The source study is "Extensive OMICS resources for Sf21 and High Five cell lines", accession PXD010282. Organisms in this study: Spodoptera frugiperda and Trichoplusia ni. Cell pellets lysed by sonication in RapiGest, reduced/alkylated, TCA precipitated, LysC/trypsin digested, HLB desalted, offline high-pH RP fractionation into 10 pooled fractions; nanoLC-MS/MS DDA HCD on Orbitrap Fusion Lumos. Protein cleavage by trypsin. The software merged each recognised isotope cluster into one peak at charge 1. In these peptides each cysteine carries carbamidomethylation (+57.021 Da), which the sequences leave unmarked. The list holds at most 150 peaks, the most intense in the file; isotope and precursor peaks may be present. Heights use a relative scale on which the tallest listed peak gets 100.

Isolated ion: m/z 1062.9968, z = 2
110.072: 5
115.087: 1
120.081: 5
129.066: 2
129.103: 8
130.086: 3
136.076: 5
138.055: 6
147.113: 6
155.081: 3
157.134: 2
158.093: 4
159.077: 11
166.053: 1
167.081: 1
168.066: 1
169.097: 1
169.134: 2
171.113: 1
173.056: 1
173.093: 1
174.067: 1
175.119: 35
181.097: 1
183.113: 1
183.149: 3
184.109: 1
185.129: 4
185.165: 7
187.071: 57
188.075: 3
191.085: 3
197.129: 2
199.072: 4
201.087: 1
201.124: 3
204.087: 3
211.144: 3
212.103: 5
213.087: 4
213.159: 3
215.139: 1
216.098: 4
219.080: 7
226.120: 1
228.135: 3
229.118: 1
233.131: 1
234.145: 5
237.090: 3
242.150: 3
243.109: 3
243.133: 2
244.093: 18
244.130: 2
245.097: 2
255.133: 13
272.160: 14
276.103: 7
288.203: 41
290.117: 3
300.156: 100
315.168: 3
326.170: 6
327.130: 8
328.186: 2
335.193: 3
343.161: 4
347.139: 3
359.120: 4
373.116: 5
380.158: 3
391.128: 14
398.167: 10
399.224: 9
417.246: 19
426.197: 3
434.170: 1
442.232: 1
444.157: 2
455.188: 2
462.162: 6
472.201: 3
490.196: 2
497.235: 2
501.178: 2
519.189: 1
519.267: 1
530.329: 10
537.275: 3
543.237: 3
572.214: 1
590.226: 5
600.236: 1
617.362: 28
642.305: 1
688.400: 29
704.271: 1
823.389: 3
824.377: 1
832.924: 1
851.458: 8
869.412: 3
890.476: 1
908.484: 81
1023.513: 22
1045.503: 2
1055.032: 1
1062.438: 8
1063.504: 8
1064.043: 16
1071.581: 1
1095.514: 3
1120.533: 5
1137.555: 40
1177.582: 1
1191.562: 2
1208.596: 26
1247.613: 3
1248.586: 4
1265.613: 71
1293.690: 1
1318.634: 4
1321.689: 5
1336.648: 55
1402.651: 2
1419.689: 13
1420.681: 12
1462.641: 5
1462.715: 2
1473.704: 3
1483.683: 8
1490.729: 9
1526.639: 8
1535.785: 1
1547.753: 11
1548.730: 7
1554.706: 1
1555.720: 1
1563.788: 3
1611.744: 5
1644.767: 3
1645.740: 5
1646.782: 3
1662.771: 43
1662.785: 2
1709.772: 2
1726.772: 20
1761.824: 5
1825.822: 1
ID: DALVN[Deamidated]GAM[Oxidation]AGANDGYASLEIR [99%]
Chemical formula: C88H141N25O34S
Intensity explained: 75%
Bond coverage: 18 of 20
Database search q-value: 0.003
Organism: Spodoptera frugiperda
Precursor neutral mass: 2123.979 Da
Order not shown by the fragments: D1-A2, G6-A7
Annotation: b3 (300.16), y8 (908.48), y12 (1265.61), b2 (187.07), y13 (1336.65), y17-CH4SO (1662.77), y2 (288.20), y10 (1137.56), y1 (175.12), y6 (688.40), y5 (617.36), y11 (1208.60), y9 (1023.51), y17 (1726.77), y3 (417.25), internal-N[Deamidated]GA (244.09), internal-N[Deamidated]GAM[Oxidation] (391.13), a3 (272.16), y14-CH4SO (1419.69), y14-CH4SO M+1 (1420.68), a2 (159.08), y16-CH4SO (1547.75), y4 (530.33), b4 (399.22), y15-CH4SO (1490.73), y7 (851.46), y14 (1483.68), internal-GAM[Oxidation] (276.10), internal-LV-CO (185.17), internal-AM[Oxidation] (219.08), y18-CH4SO (1761.82), y16 (1611.74), y10-NH3 (1120.53), immonium Y (136.08), y1-NH3 (158.09), y13-H2O (1318.63), internal-AL (185.13), y12-NH3 (1248.59), internal-VN[Deamidated]GA (343.16), internal-LV (213.16), internal-AM[Oxidation]-CO (191.09), y12-H2O (1247.61), b18-CH4SO (1644.77), internal-GAM[Oxidation]A (347.14), b2 M+1 (188.08), internal-SL (201.12), internal-AM[Oxidation]A (290.12), internal-GAN (243.11), internal-AL-CO (157.13), internal-LVN[Deamidated] (328.19), internal-N[Deamidated]GA M+1 (245.10), internal-GA (129.07), y11-NH3 (1191.56), internal-LE (243.13), b7 (642.31), internal-N[Deamidated]G (173.06), internal-SL-H2O (183.11), y8-H2O (890.48), internal-LE-CO (215.14)